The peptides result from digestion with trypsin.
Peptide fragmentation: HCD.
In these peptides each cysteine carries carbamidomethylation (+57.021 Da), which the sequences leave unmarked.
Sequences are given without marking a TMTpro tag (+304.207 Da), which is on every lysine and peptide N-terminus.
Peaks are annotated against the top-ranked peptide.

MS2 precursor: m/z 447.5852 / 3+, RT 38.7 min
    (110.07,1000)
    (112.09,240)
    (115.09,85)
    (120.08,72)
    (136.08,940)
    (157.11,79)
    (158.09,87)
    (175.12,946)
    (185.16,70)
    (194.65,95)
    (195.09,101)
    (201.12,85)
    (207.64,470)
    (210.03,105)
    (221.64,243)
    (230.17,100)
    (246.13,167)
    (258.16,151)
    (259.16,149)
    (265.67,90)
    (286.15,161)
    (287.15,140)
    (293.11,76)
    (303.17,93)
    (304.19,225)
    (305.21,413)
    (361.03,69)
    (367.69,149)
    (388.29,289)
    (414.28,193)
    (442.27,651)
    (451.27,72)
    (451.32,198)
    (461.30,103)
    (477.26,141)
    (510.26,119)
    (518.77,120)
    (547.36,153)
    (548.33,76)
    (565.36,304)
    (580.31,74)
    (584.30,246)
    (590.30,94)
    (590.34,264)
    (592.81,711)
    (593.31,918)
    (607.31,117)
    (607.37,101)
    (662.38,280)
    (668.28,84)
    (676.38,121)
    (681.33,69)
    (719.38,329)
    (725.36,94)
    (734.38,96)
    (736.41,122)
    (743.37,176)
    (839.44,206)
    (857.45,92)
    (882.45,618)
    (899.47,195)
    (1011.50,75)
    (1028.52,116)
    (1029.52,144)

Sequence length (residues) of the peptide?
It contains 7 residues.

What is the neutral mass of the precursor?
Mass (neutral) 1339.734 Da, computed as (m/z − 1.00728) × 3.

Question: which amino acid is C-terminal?
Arginine, i.e. R.

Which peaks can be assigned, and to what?
110.07 = Imm-H | 112.09 = Imm-R-NH3 | 136.08 = Imm-Y | 157.11 = y1-H2O | 158.09 = y1-NH3 | 175.12 = y1 | 221.64 = b1(2+) | 293.11 = int(YE) | 303.17 = b2(2+) | 304.19 = y4(2+) | 305.21 = cleaved tag | 367.69 = b3(2+) | 414.28 = a1 | 442.27 = b1 | 477.26 = y3-NH3 | 590.34 = y4-NH3 | 607.37 = y4 | 719.38 = y5-NH3 | 734.38 = b3 | 736.41 = y5 | 882.45 = y6-NH3 | 899.47 = y6

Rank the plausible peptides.
HYELYRR [fairly high]

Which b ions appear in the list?
b1, b2 and b3.

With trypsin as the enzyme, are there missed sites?
Yes, 1; the enzyme did not cut after R6.

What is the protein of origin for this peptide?
Septin-6 (Septin6, Q9R1T4, Mus musculus), residues 294 to 300; the same sequence is also encoded elsewhere (other genes: 3).

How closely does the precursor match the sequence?
The mass error is +1.2 ppm, as the calculated m/z is 447.5847.